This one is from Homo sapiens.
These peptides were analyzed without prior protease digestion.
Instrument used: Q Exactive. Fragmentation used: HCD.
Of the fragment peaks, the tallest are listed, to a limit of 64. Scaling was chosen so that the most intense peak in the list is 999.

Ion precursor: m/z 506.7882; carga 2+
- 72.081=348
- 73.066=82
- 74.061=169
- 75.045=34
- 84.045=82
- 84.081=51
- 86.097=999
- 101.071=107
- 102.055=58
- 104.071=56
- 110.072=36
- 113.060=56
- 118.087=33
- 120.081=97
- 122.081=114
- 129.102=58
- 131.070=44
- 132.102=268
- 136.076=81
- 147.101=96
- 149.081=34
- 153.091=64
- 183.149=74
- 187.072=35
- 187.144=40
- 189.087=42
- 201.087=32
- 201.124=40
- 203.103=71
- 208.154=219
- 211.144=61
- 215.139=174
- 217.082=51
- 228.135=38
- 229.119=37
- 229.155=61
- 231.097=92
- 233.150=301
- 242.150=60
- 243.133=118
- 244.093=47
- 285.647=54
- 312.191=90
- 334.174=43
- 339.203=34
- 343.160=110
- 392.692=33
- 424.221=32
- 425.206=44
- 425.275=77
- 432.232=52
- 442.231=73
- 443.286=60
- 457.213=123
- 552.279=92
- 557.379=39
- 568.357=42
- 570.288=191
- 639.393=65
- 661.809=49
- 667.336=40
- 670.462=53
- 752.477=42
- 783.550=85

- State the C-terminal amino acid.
  Residue: leucine or isoleucine (L/I).

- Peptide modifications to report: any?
  Negative.

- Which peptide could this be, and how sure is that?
  QDVVQPLTL
Estimated confidence: 99%

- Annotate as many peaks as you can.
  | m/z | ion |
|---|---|
| 72.081 | imm. V |
| 74.061 | imm. T |
| 84.045 | imm. Q-NH3 |
| 86.097 | imm. L/I |
| 101.071 | a_1 |
| 132.102 | y_1 |
| 183.149 | int PL-CO |
| 211.144 | int PL |
| 215.139 | y_2-H2O |
| 228.135 | int VQ |
| 233.150 | y_2 |
| 244.093 | b_2 |
| 312.191 | int PLT |
| 339.203 | int QPL |
| 343.160 | b_3 |
| 424.221 | b_4-H2O |
| 425.206 | b_4-NH3 |
| 425.275 | y_4-H2O |
| 442.231 | b_4 |
| 443.286 | y_4 |
| 552.279 | b_5-H2O |
| 570.288 | b_5 |
| 667.336 | b_6 |

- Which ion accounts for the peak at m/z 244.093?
  m/z 244.093 = b_2; the first 2 residues (QD), charge 1+.